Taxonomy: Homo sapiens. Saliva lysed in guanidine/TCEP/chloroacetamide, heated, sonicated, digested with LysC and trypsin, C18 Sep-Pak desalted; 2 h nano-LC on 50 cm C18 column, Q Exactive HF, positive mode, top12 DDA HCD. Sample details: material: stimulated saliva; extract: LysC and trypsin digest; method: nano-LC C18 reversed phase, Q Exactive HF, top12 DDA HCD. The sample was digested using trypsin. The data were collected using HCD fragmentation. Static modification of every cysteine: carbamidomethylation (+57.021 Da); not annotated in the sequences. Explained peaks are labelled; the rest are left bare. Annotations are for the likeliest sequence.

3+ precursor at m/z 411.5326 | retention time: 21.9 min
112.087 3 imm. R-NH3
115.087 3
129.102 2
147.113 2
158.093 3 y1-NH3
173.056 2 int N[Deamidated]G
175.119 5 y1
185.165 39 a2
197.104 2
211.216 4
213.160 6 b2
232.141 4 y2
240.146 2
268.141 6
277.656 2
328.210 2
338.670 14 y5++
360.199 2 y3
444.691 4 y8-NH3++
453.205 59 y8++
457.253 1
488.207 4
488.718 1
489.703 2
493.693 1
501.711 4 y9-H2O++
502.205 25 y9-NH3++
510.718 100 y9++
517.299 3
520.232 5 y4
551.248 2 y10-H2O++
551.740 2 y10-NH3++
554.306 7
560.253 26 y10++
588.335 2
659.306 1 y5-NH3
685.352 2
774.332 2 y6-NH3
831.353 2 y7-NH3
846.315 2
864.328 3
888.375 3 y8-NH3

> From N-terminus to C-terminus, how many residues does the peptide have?
11 residues in total.

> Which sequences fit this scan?
LVN[Deamidated]GGDRCQGR
Probability correct: 99%

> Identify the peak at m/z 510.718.
Assignment for m/z 510.718: y9++, i.e. the last 9 residues (NGGDRCQGR), charge 2+.

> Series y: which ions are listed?
y1, y2, y3, y4, y5, y8, y9 and y10.

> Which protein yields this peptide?
Scavenger receptor cysteine-rich domain-containing protein DMBT1 (DMBT1, Q9UGM3), residues 365 to 375.

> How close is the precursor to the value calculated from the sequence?
Error +2.6 ppm vs. calculated m/z 411.5315.